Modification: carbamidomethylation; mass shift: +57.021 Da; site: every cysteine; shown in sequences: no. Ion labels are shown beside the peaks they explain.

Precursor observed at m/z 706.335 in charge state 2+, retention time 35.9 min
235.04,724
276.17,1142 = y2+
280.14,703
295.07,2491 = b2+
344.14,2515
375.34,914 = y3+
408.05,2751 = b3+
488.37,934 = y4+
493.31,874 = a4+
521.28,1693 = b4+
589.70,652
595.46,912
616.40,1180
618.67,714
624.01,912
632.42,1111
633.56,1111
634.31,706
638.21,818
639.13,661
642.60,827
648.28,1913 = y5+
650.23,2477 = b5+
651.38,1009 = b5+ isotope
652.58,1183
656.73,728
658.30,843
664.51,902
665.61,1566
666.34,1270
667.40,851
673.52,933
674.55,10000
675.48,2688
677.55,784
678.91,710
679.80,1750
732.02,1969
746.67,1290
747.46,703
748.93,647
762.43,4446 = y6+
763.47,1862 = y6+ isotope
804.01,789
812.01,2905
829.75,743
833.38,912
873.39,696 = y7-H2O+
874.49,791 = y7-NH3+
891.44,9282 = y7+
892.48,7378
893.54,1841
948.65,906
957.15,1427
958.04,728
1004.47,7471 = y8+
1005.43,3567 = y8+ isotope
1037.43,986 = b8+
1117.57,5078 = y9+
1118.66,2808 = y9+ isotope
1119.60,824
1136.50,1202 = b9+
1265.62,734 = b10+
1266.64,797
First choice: M(ox)M(ox)LLENCLVEK (secure)
Mods: oxidation on M1 and oxidation on M2
Molecular formula: C58H102N14O20S3
Share of listed intensity explained: 47%
Taxon: Homo sapiens
Residues the ladder does not order: none

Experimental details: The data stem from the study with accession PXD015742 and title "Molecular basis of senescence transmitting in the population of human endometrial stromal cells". The sample originates from Homo sapiens. Conditions of this sample: strain: endometrial stromal cells from menstrual blood; material: conditioned medium (secretome); treatment: sublethal H2O2 oxidative stress (senescent); time: 7 days after oxidative stress; medium: serum-free DMEM/F12, 16 h conditioning. The protease here was trypsin. The mass spectrometer used for acquisition was LTQ Orbitrap Velos. MS2 resolution: low (0.5 m/z tolerance).